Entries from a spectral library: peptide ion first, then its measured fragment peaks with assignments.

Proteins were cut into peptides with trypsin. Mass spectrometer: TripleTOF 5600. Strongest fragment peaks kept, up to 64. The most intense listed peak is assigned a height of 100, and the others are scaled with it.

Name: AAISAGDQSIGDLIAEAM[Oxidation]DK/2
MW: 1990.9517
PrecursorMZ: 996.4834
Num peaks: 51
155.079 12
169.091 12
212.107 18
221.126 12
268.138 12
272.170 13
273.168 12
325.189 19 b4-H2O
344.194 12
384.209 12
396.227 18 b5-H2O
407.250 12
409.172 23 y3
429.244 12
443.249 18
480.211 47 y4
547.286 18
568.258 12
586.268 18
586.303 42
597.365 12
609.255 61 y5
669.894 12
680.282 95 y6
680.313 64
698.341 18
712.377 27
793.371 29 y7
801.406 43
821.959 13
868.891 25 y17^2
906.453 18 y8
914.455 37 b10
925.426 23
928.395 18
957.508 29
988.005 25
1078.473 47
1078.517 100 y10
1078.567 37
1191.603 29 y11
1199.584 23 b13
1278.649 49 y12
1398.704 12
1406.687 13 y13
1512.761 25 b16
1514.736 13 y15-CH4SO
1521.737 18 y14
1578.739 53 y15
1579.707 31
1670.918 20
Assignment confidence: almost certain, 99%